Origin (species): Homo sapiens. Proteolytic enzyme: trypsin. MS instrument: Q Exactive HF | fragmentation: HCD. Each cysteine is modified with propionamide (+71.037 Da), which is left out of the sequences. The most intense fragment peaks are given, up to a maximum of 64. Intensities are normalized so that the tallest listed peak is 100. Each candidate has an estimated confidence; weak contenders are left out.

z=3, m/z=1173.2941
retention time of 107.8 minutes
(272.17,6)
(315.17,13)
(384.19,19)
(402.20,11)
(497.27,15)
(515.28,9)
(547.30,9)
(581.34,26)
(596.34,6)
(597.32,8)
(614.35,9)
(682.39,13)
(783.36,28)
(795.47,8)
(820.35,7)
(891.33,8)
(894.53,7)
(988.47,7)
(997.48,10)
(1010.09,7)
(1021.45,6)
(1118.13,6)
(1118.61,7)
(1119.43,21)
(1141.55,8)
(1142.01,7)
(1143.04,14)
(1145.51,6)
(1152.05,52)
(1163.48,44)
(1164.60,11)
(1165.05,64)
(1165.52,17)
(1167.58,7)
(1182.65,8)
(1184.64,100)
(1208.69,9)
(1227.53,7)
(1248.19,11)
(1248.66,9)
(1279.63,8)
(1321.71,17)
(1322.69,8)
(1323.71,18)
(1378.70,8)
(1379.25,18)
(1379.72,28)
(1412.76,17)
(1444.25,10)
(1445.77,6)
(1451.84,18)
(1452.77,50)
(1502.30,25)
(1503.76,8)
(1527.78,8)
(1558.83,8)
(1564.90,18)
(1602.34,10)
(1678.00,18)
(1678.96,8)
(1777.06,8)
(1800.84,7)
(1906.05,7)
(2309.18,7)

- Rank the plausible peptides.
  SNISLVFDFMETDLEVIIKDNSLVLTPSHIK (0.99)

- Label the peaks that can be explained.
  315.17  b(3)
384.19  b(4)-H2O
402.20  b(4)
497.27  b(5)-H2O
515.28  b(5)
581.34  y(5)
596.34  b(6)-H2O
597.32  b(6)-NH3
614.35  b(6)
682.39  y(6)
795.47  y(7)
894.53  y(8)
1010.09  y(18)^2
1118.13  y(20)^2
1182.65  y(21)^2
1208.69  y(11)
1248.19  y(22)^2
1321.71  y(23)^2
1323.71  y(12)
1379.25  y(24)^2
1444.25  y(25)-NH3^2
1451.84  y(13)
1452.77  y(25)^2
1502.30  y(26)^2
1558.83  y(27)^2
1564.90  y(14)
1602.34  y(28)^2
1678.00  y(15)
1777.06  y(16)